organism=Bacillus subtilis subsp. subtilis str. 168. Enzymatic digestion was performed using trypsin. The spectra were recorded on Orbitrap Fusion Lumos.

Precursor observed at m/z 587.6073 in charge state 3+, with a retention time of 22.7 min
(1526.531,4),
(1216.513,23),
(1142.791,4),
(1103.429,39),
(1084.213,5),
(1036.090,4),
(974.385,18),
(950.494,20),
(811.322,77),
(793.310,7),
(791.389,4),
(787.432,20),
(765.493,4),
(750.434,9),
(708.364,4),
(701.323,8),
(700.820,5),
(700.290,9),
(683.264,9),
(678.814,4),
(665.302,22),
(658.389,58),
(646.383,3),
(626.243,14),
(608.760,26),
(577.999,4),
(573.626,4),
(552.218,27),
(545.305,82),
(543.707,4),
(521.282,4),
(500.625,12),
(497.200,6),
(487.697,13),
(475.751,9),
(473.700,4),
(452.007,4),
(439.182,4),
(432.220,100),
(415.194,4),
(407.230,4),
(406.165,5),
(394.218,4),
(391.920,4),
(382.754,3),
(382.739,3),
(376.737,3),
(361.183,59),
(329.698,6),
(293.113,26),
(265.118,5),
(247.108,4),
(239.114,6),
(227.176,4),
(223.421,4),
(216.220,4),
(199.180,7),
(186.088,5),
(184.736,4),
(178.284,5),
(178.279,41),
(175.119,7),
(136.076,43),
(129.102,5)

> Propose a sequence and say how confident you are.
HTEEEGQYELIAGER (99%)

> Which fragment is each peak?
432.22: y4, 545.31: y5, 811.32: b7, 361.18: y3, 658.39: y6, 136.08: Imm-Y, 1103.43: b9, 552.22: b9^2+, 608.76: b10^2+, 293.11: internal-YE, 1216.51: b10, 665.30: b11^2+, 787.43: y7, 950.49: y8, 974.39: b8, 626.24: b5, 487.70: b8^2+, 683.26: b6, 475.75: y8^2+, 701.32: b12^2+ M+1, 175.12: y1, 199.18: internal-LI-CO, 793.31: b7-H2O, 329.70: y6^2+, 239.11: b2, 497.20: b4, 700.82: b12^2+, 186.09: internal-GQ, 265.12: internal-YE-CO, 406.17: b7^2+, 394.22: y7^2+, 227.18: internal-LI, 415.19: y4-NH3, 543.71: b9-NH3^2+